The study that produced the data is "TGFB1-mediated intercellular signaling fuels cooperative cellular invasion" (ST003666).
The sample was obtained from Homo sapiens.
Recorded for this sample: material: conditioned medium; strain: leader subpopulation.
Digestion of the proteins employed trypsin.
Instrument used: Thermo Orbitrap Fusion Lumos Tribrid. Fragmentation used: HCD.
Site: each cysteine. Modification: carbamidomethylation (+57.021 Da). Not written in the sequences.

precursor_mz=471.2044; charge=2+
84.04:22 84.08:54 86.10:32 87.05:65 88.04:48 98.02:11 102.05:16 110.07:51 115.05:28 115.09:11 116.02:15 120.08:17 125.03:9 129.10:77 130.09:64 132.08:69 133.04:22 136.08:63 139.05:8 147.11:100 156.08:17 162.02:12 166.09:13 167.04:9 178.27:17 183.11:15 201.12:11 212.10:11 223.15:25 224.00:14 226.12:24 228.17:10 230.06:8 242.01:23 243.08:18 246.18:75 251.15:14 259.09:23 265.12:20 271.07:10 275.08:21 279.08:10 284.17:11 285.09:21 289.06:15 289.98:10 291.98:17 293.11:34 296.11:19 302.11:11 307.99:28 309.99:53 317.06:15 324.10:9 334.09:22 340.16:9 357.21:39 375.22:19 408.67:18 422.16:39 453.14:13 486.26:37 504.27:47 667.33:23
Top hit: NCYEEVK
Confidence in the match: 0.99
Competing matches: none close
Modifications: only the fixed ones
Calculated monoisotopic mass: 940.3960 Da
Matched intensity: 48%
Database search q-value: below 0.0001
Protein: Cofilin-1 (CFL1, P23528)
Position in protein: 138-144
Protein's organism: Homo sapiens
Termini: one end was not made by the enzyme
Order not shown by the fragments: N1-C2
Fragment annotation: 84.04 imm E-H2O | 84.08 imm K-NH3 | 87.05 a1 | 102.05 imm E | 129.10 y1-H2O | 130.09 y1-NH3 | 133.04 imm C(cam) | 136.08 imm Y | 147.11 y1 | 228.17 y2-H2O | 246.18 y2 | 275.08 b2 | 357.21 y3-H2O | 375.22 y3 | 422.16 internal YEE | 453.14 internal CYE | 486.26 y4-H2O | 504.27 y4 | 667.33 y5